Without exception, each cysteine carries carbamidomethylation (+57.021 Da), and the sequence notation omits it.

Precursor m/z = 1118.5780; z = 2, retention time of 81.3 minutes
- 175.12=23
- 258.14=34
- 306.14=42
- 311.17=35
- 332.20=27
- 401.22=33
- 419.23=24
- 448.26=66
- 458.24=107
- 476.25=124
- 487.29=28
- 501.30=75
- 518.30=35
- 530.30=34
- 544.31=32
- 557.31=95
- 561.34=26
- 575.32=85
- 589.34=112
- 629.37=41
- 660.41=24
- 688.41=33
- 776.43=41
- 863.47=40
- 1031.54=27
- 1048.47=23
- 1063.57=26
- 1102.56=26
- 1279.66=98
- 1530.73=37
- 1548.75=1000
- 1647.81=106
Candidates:
1) GISAFLVPGDSESLSFGAPEKK, probability 0.90
Formula: C101H158N24O33 | Monoisotopic mass: 2235.1423 Da | Intensity explained: 83% | Cleavages seen: 10 of 21 | Neutral mass: 2235.141 Da | Order taken from the database: G1-S3, A4-F5, P8-D10, S11-E12, S13-L14, G17-A18, P19-K22
Ions assigned: 501.30: y4, 629.37: y6, 776.43: y7, 863.47: y8, 1063.57: y10, 1279.66: y12, 1548.75: y15, 1647.81: y16, 258.14: b3, 476.25: b5, 589.34: b6, 688.41: b7, 1530.73: y15-H2O, 311.17: b4-H2O, 458.24: b5-H2O, 448.26: a5, 561.34: a6, 660.41: a7, 306.14: internal SAF, 332.20: internal AFL, 419.23: internal ISAF

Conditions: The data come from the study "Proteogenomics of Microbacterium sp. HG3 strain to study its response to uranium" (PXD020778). Source species: Microbacterium sp. Sample details: strain: HG3. The peptides result from digestion with trypsin. The mass spectrometer was Q Exactive HF.